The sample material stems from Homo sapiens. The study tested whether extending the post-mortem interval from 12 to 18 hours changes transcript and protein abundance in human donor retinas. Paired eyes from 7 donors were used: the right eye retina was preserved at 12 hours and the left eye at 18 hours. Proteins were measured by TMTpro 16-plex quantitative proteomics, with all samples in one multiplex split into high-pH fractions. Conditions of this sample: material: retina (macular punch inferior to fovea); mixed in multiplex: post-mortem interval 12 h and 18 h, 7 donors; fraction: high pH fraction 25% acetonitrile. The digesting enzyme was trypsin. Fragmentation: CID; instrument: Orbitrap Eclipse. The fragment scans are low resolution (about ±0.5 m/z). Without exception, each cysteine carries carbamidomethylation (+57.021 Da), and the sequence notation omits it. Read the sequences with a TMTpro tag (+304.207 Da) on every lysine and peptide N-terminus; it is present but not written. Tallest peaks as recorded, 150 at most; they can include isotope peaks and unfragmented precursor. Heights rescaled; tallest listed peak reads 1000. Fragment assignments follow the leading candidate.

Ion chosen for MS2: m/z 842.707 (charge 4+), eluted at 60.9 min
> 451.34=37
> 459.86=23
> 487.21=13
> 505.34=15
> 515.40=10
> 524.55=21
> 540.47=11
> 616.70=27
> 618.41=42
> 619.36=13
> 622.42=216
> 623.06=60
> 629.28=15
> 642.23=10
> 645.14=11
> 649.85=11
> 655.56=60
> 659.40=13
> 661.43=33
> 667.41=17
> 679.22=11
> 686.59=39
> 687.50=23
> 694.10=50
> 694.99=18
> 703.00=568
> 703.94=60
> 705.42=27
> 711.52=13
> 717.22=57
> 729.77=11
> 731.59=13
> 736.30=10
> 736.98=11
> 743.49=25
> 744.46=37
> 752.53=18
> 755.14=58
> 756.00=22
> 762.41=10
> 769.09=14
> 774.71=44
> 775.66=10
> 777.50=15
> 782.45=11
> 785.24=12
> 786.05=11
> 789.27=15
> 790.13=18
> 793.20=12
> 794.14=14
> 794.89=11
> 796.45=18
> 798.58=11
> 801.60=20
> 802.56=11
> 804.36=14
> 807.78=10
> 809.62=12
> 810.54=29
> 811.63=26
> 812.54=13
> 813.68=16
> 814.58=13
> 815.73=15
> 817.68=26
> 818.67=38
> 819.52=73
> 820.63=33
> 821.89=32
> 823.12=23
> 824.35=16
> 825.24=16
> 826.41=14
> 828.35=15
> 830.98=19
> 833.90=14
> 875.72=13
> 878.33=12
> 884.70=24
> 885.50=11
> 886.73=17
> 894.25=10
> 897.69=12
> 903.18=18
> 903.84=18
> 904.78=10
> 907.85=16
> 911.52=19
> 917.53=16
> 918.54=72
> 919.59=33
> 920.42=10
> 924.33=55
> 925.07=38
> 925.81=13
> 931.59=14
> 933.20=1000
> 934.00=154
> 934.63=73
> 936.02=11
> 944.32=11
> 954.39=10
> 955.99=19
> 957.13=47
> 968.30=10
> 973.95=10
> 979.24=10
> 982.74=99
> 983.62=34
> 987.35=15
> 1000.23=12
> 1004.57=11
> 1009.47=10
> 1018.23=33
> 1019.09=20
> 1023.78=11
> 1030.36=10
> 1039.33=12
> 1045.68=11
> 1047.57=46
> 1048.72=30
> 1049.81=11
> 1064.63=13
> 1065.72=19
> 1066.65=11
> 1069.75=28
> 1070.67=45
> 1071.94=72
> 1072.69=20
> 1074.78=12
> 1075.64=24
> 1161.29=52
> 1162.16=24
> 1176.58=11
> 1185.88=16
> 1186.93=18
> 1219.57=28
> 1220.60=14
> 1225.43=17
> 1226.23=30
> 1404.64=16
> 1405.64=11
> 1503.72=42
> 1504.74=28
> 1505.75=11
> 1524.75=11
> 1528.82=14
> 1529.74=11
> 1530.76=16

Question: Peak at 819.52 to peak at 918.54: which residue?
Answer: Measured gap 99.02 versus residue mass 99.07: a match to valine (V).

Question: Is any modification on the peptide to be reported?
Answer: Nope.

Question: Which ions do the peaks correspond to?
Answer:
451.34 → y1
618.41 → b3
619.36 → b3 M+1
622.42 → y13+++
661.43 → y3
703.00 → b11++
705.42 → b4
819.52 → b5
820.63 → b5 M+1
884.70 → y12++
918.54 → b6
919.59 → b6 M+1
933.20 → y13++
982.74 → y14++
1018.23 → y15++
1047.57 → b7
1048.72 → b7 M+1
1161.29 → y18++
1219.57 → b9
1220.60 → b9 M+1
1503.72 → b12
1504.74 → b12 M+1

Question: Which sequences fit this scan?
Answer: SLLSNVEGDNAVPMQHNNRPTQPLK, confident

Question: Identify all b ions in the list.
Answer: b3, b4, b5, b6, b7, b9, b11 and b12.

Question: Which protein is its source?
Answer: Carbonic anhydrase 1 (CA1, P00915), residues 229 to 253.